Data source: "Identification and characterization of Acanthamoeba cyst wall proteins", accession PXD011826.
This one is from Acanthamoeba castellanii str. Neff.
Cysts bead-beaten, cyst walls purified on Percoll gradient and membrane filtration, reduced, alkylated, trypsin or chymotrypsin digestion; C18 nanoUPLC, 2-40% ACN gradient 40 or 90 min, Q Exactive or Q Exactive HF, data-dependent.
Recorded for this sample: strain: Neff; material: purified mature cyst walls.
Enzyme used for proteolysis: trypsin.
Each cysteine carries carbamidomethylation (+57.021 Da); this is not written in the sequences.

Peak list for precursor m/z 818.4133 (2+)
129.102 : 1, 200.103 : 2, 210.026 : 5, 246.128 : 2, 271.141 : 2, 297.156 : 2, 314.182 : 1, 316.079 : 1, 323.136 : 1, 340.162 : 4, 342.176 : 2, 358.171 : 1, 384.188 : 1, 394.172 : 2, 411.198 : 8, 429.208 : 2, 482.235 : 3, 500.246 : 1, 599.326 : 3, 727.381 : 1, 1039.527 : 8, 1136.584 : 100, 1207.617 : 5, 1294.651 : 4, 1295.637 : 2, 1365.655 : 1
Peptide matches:
1) GAAAASAPPSGAQPAAGGAR, very likely, 90%
Modifications: none
Calculated monoisotopic mass: 1634.8125 Da
Precursor mass error: -0.3 ppm
Explained intensity: 87%
Cleavages seen: 8 of 19
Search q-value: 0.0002
Protein: Adhesion regulating molecule region protein, putative (ACA1_215980, L8GSN9)
Protein's organism: Acanthamoeba castellanii
Residues whose order the peaks leave open: G1-A3, P9-A12, P14-R20
Matched peaks: 200.103 b3, 271.141 b4, 297.156 AQP internal, 314.182 a5, 342.176 b5, 411.198 b6-H2O, 429.208 b6, 482.235 b7-H2O, 500.246 b7, 599.326 y7, 727.381 y8, 1039.527 y12, 1136.584 y13, 1207.617 y14, 1294.651 y15